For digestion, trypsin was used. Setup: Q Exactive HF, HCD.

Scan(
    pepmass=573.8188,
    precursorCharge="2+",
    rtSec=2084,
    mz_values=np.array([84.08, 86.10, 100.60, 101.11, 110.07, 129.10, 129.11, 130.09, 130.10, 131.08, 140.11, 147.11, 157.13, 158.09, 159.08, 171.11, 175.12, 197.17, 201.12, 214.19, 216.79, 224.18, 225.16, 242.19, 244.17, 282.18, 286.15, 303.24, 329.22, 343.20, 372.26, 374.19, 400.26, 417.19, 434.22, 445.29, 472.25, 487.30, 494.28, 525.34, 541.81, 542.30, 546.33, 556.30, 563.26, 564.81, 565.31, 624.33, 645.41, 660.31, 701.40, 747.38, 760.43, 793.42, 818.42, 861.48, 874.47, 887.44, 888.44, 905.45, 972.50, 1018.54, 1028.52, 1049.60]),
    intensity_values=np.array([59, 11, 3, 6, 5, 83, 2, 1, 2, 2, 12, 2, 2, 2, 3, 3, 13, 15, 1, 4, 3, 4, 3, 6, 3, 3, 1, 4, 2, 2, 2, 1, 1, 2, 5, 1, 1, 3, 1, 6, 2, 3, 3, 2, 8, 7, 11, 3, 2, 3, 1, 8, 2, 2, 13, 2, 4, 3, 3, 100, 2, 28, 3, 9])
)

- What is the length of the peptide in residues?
  9 residues.

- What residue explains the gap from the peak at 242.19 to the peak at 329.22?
  The step is 87.03; serine (S) has residue mass 87.03 and matches it.

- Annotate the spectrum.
  175.12 -> y1, 434.22 -> y3, 563.26 -> y4, 747.38 -> y5, 374.19 -> y5^2, 818.42 -> y6, 905.45 -> y7, 1018.54 -> y8, 242.19 -> b2, 329.22 -> b3, 400.26 -> b4, 158.09 -> y1-NH3, 286.15 -> y2-NH3, 417.19 -> y3-NH3, 887.44 -> y7-H2O, 224.18 -> b2-H2O, 225.16 -> b2-NH3, 101.11 -> a1, 214.19 -> a2, 372.26 -> a4, 564.81 -> precursor-H2O^2, 565.31 -> precursor-NH3^2, 131.08 -> internal-SA-CO, 159.08 -> internal-SA, 201.12 -> internal-IS, 343.20 -> internal-SAK(prop), 84.08 -> immonium K-NH3, 86.10 -> immonium L/I

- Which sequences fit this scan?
  KISAK(prop)EMQR
Certainty: very likely, 90%
Alternative assignments: nothing close

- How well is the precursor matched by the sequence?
  The calculated value is m/z 573.8186, and the resulting error is +0.3 ppm.

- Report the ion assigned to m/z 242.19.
  Peak at m/z 242.19, assigned b2: the first 2 residues (KI), charge 1+.

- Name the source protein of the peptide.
  45 kDa calcium-binding protein (SDF4, Q9BRK5), residues 117 to 125.

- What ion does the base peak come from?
  It is y7 at m/z 905.45: the last 7 residues (SAKEMQR), charge 1+.